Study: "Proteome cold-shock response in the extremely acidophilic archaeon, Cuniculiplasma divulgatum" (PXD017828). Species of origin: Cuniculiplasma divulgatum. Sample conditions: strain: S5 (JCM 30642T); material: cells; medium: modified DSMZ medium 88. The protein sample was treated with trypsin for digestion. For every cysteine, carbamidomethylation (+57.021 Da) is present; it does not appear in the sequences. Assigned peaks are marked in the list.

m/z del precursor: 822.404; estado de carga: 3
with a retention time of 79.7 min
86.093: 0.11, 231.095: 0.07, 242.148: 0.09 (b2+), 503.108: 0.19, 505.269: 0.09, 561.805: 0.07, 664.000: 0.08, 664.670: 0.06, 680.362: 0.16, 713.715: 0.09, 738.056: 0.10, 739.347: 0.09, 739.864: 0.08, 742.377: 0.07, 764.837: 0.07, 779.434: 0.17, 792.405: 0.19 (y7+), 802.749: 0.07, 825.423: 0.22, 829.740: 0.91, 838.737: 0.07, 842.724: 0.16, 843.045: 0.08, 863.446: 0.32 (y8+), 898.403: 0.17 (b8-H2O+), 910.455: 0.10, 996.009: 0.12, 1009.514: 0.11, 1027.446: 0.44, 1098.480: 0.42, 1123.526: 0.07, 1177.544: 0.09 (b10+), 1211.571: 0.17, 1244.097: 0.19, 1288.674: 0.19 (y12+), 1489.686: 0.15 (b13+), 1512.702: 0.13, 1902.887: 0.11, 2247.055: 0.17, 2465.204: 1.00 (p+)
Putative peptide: IQETLTDDNFPNTIAGAISWMK
Confidence: weak
Measured neutral mass: 2464.190 Da